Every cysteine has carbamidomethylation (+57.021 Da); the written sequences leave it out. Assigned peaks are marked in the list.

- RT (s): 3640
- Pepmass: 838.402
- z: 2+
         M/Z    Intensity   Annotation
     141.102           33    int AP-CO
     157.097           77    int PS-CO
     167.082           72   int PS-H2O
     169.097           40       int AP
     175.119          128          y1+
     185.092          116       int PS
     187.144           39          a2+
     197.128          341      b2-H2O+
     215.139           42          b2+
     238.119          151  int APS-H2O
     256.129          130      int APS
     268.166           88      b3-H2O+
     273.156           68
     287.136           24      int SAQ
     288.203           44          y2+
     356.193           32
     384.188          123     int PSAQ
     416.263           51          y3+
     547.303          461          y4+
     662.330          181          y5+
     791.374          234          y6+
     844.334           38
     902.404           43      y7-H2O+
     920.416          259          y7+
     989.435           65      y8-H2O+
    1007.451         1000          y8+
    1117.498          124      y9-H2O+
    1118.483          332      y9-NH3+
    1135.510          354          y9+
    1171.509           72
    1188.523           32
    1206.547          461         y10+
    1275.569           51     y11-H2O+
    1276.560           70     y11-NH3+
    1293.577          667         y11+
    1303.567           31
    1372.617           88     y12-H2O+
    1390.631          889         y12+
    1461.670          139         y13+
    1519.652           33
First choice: LTAPSAQSEEDMQLR
Assignment confidence: 99%
Next best: -
Mods: none | Formula: C68H114N20O27S | Matched intensity: 96% | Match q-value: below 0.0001 | From protein: 3-hydroxyacyl-CoA dehydrogenase C-terminal domain-containing protein (g.34300, A0A1B6F8H7) | Location: 241-255

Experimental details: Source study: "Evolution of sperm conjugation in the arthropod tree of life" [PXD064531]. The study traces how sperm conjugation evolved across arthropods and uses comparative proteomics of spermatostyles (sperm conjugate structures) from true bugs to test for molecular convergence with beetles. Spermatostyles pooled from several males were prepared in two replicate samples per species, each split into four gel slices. Spermatostyles microdissected from seminal vesicles, sperm removed, solubilised in Laemmli buffer, separated by SDS-PAGE into 4 slices, in-gel trypsin digestion; nanoLC C18 90 min gradient on Orbitrap Fusion Lumos, data-dependent top-20 CID MS/MS. Recorded for this sample: organism: Cuerna striata; material: spermatostyles (pooled from several males); extract: SDS-PAGE gel slice, in-gel tryptic digest; fraction: gel slice 2. The sample was digested using trypsin. The instrument in this experiment was Orbitrap Fusion Lumos.